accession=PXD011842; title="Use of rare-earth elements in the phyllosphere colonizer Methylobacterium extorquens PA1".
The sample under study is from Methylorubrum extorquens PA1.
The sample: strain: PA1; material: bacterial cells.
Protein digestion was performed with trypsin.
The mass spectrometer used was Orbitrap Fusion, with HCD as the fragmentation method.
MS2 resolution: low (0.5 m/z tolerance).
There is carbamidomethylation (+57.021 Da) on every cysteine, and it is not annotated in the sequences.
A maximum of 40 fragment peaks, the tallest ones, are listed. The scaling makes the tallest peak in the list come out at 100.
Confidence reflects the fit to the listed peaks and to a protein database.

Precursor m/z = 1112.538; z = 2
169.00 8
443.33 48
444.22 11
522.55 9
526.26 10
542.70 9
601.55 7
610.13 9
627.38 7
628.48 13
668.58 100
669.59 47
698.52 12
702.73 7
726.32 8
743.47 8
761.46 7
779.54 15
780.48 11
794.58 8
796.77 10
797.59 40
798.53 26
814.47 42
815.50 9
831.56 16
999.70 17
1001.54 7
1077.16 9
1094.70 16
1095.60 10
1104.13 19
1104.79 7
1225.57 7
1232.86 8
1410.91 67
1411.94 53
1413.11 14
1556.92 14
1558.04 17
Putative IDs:
1. APSSNSGNVPAENPAYPQPAQK, 90%
PTMs: none
Molecular formula: C95H146N28O34
Calculated monoisotopic mass: 2223.0556 Da
Share of listed intensity explained: 75%
Bond coverage: 8 of 21
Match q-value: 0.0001
Precursor neutral mass: 2223.061 Da
Stretches of unproven order: S3-G7, N8-V9, P10-N13, P14-A15, P17-Q18, P19-K22
Peak identities:
b2 169.00
y4 443.33
y4 isotope 444.22
b6-H2O 526.26
b7 601.55
y6 668.58
y6 isotope 669.59
b8-NH3 698.52
b9-NH3 797.59
b9-NH3 isotope 798.53
b9 814.47
b9 isotope 815.50
y7 831.56
y9 999.70
y21²⁺ 1077.16
b12-NH3 1094.70
b12-NH3 isotope 1095.60
b13 1225.57
y13 1410.91
y13 isotope 1411.94
b16 1556.92